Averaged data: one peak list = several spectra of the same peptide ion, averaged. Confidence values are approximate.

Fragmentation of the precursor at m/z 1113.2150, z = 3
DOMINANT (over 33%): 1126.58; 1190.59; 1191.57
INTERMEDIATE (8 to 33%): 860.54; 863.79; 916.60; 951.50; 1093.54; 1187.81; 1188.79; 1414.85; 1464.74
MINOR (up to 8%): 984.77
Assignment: NHAPIDLVTLININQSMSWPAASQTEM[Oxidation]PSR
Chance of being right: 60%
Also possible: none found
Annotation: {"860.54": "b8", "863.79": "b16-H2O^2", "951.50": "y8", "1093.54": "y10", "1187.81": "b11", "1188.79": "b11 iso1", "1190.59": "y11", "1191.57": "y11 iso1", "1414.85": "b13"}

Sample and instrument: Sample source (organism): Zea mays. The technique used to fragment the peptides was HCD. The fragment scans are low resolution (about ±0.5 m/z).